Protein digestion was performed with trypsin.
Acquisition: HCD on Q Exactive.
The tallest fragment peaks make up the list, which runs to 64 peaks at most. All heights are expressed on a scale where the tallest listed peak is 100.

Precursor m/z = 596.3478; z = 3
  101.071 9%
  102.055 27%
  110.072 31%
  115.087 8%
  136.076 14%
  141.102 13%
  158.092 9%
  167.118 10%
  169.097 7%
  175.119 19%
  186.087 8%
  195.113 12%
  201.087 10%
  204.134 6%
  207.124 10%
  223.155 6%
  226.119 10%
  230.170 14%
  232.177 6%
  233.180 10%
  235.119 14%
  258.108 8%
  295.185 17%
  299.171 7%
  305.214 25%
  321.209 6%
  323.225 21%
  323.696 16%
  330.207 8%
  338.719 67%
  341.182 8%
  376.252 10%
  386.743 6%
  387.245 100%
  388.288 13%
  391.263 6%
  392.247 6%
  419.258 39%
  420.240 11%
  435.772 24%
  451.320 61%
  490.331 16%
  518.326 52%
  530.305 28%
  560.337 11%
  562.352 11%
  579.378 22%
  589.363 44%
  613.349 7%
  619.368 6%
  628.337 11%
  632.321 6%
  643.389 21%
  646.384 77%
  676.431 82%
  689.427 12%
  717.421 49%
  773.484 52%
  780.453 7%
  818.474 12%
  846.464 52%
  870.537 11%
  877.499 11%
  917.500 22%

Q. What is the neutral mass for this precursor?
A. 1786.022 Da, calculated as (m/z − 1.00728) × 3.

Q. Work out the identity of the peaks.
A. 451.32 (y1), 579.38 (y2), 676.43 (y3), 338.72 (y3(2+)), 773.48 (y4), 387.25 (y4(2+)), 870.54 (y5), 435.77 (y5(2+)), 419.26 (b1), 518.33 (b2), 589.36 (b3), 646.38 (b4), 717.42 (b5), 846.46 (b6), 917.50 (b7), 562.35 (y2-NH3), 330.21 (y3-NH3(2+)), 391.26 (a1), 490.33 (a2), 689.43 (a5), 818.47 (a6), 141.10 (internal AP-CO), 167.12 (internal PP-CO), 169.10 (internal AP), 195.11 (internal PP), 201.09 (internal AE), 226.12 (internal PQ), 258.11 (internal GAE), 299.17 (internal VAGA), 101.07 (Q immonium), 102.06 (E immonium), 305.21 (intact tag)

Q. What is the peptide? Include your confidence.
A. (+304.21)-NVAGAEAPPPQK(+304.21) 0.99